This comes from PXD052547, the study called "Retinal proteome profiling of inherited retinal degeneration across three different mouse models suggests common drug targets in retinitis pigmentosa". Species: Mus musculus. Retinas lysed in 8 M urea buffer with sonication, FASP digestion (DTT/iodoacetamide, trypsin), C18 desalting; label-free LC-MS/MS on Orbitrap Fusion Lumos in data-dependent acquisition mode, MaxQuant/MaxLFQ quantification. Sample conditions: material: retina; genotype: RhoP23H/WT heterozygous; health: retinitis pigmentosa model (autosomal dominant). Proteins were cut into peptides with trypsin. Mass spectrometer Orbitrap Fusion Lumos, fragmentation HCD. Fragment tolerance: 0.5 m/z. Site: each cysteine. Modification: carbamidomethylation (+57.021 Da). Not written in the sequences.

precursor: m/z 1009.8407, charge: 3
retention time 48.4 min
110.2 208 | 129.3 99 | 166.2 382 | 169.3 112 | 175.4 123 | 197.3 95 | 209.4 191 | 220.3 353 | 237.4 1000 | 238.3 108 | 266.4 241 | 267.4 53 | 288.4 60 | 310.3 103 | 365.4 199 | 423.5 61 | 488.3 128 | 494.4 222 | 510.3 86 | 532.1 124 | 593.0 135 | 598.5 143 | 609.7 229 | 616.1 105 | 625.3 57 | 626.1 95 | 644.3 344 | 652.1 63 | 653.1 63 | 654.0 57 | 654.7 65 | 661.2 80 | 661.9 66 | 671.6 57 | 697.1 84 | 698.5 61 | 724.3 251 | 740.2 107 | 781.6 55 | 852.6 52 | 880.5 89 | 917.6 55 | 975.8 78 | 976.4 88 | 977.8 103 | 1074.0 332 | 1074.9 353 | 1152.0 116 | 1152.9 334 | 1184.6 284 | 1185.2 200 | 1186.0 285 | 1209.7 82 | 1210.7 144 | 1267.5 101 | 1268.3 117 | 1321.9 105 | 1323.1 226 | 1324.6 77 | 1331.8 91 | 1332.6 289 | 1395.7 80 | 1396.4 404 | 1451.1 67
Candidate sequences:
#1 VHKEDDGVPVICQVEHPAVTGNLQTQR at M+1 (confidence 0.85)
#2 VHKEDDGVPVICQ(deam)VEHPAVTGNLQTQR (confidence 0.05)
PTMs: only the fixed ones
Protein match: Cell adhesion molecule 1 (Cadm1, Q8R5M8)
Location: 212-238
Taxon: Mus musculus
Precursor neutral mass: 3026.500 Da (M+1 peak)
Order taken from the database: V1-H2, I11-E15, P17-V19, T20-L23, Q24-Q26
Labelled peaks, taking the likeliest candidate:
y1: 175.4
y4: 532.1
y8: 917.6
y11: 1184.6
y11^2: 593.0
y12: 1321.9
y17^2: 976.4
y19^2: 1074.0
y21^2: 1152.0
y22^2: 1209.7
y23^2: 1267.5
y25^2: 1395.7
b2: 237.4
b3: 365.4
b4: 494.4
b6: 724.3
b7: 781.6
b8: 880.5
b9: 977.8
b12-NH3: 1332.6
a8: 852.6
y24^2 or b12-H2O: 1331.8
H immonium: 110.2